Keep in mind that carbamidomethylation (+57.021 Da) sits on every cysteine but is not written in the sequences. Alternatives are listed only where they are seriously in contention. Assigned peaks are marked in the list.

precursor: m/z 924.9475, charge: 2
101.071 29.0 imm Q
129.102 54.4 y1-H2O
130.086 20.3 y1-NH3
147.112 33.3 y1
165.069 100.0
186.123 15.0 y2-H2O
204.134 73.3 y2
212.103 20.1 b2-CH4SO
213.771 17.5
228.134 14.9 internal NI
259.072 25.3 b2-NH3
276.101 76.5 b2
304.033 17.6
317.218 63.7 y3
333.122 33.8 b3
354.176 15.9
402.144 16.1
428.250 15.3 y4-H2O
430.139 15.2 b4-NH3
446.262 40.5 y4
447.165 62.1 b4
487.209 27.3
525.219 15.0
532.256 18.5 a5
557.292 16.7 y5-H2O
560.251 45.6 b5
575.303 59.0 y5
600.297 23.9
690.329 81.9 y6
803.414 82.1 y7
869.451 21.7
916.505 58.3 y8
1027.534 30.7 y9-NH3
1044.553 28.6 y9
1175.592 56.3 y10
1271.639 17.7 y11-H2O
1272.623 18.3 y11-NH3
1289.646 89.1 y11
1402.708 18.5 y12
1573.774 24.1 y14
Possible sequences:
- M(+15.99)QGNINMQLLDEELGK - 0.99
Molecular formula: C76H129N21O28S2
Calculated monoisotopic mass: 1847.8757 Da
Precursor error: +2.5 ppm
Bonds covered: 14 of 15
From protein: Uncharacterized protein (HCBAA847_0965, A0AAI8QGZ6)
Taxon: Helicobacter cinaedi
Observed mass: 1847.880 Da

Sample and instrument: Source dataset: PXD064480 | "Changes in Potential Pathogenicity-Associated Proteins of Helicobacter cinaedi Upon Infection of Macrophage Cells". The sample under study is from Helicobacter cinaedi CCUG 18818 = ATCC BAA-847. Recorded for this sample: strain: ATCC BAA-847. Digested with trypsin. Mass spectrometer: Q Exactive HF.